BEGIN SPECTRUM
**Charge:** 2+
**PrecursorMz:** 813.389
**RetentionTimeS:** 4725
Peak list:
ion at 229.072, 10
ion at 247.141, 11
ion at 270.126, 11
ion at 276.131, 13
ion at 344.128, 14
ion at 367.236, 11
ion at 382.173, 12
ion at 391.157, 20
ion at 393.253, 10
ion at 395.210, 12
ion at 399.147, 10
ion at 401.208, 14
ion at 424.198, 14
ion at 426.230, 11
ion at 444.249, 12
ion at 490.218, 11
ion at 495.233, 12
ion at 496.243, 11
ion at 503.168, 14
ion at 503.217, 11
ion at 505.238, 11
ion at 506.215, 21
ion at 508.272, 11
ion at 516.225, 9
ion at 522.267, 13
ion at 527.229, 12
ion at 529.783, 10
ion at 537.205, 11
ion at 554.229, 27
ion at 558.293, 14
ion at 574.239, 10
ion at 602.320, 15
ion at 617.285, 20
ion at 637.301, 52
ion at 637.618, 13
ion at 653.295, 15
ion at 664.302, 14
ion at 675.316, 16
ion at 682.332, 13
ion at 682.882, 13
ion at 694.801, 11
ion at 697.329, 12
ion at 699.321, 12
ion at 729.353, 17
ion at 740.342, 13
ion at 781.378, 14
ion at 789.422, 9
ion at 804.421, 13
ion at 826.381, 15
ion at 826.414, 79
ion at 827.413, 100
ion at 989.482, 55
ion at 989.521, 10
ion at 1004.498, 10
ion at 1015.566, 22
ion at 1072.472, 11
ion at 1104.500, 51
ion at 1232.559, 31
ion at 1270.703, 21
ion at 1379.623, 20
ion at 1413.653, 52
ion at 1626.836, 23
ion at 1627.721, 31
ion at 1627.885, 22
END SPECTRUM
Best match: VFFQDYPGNYTFK, probability 99%
Share of listed intensity explained: 32%
Protein match: Abhydrolase domain-containing protein C57A10.08c (SPAC57A10.08c, P87056)
Matched peaks: 826.41: y7 | 989.48: y8 | 637.30: b5 | 1104.50: y9 | 1232.56: y10 | 554.23: internal FQDY | 1379.62: y11 | 729.35: y6 | 558.29: y4 | 522.27: b4 | 495.23: y8²⁺ | 247.14: b2 | 505.24: b4-NH3

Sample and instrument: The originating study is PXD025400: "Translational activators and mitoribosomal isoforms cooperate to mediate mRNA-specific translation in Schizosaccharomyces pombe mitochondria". Organism of origin: Schizosaccharomyces pombe 927. Anti-cMyc immunoprecipitation from mitochondria (Mg2+), short SDS-PAGE migration, Coomassie staining, in-gel trypsin digestion; nanoElute C18 Aurora column 100 min gradient, timsTOF Pro PASEF DDA, m/z 100-1700. Sample conditions: material: mitochondria; extract: anti-cMyc immunoprecipitate. The protease used was trypsin. The instrument used was timsTOF Pro.